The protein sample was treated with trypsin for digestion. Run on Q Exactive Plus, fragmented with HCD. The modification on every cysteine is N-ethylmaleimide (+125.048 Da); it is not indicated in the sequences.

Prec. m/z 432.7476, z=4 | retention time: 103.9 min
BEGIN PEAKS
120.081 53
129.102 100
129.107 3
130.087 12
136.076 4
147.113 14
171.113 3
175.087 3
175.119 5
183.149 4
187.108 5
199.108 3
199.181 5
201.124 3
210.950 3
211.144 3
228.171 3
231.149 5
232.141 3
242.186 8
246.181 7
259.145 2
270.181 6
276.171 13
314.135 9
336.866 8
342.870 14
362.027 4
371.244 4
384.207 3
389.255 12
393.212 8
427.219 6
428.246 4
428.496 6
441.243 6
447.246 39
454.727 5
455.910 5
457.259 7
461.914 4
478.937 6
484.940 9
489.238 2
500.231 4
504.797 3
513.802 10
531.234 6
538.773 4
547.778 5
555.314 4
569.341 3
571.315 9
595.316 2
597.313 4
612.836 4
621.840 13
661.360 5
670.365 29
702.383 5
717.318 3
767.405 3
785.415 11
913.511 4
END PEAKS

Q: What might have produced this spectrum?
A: FKLPTDLKTDHSVVK (confident, 99%)

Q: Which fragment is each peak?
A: imm(F) at 120.081; y1-H2O at 129.102; y1-NH3 at 130.087; y1 at 147.113; internal-PT-CO at 171.113; internal-LP-CO at 183.149; internal-SV at 187.108; internal-PT at 199.108; internal-LP at 211.144; y2-H2O at 228.171; internal-KL at 242.186; y2 at 246.181; b2-NH3 at 259.145; b2 at 276.171; internal-PTD at 314.135; y9+++ at 342.870; b3-H2O at 371.244; y7-H2O++ at 384.207; b3 at 389.255; y7++ at 393.212; internal-LPTD at 427.219; parent-H2O++++ at 428.246; parent-NH3++++ at 428.496; y12+++ at 447.246; y8++ at 457.259; b12+++ at 461.914; y13+++ at 484.940; y9-H2O++ at 504.797; y9++ at 513.802; internal-PTDLK at 555.314; y5 at 569.341; y10++ at 571.315; y11-H2O++ at 612.836; y11++ at 621.840; y12-H2O++ at 661.360; y12++ at 670.365; b6 at 702.383; y7-H2O at 767.405; y7 at 785.415; y8 at 913.511

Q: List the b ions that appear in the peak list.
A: b2, b3, b6 and b12.

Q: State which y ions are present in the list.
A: y1, y2, y5, y7, y8, y9, y10, y11, y12 and y13.